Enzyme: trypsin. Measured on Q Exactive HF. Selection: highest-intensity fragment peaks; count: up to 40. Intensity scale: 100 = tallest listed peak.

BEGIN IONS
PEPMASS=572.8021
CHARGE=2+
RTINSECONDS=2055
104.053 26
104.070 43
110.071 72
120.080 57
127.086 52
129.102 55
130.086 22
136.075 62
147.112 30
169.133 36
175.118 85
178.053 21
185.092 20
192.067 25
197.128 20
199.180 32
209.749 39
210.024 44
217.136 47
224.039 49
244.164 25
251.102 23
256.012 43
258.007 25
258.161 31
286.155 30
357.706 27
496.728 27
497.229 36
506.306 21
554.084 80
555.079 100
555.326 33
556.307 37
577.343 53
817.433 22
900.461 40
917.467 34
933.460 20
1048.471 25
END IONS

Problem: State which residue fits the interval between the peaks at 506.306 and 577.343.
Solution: Subtraction gives 71.037, which matches the residue mass of alanine (A) (71.037).

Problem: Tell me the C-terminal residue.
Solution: Arginine, R.

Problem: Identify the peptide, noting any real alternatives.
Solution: MLDAHAAFLR [near certain]

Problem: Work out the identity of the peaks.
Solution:
immonium M: 104.053
immonium H: 110.071
immonium F: 120.080
y1: 175.118
a2: 217.136
y6^2+: 357.706
y4: 506.306
y5: 577.343
y8: 900.461

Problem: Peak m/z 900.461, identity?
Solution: m/z 900.461 represents y8, namely the last 8 residues (DAHAAFLR), charge 1+.

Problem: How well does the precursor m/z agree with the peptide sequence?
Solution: Theoretical m/z 572.8002; mass error +3.3 ppm.

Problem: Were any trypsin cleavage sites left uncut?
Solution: No missed sites.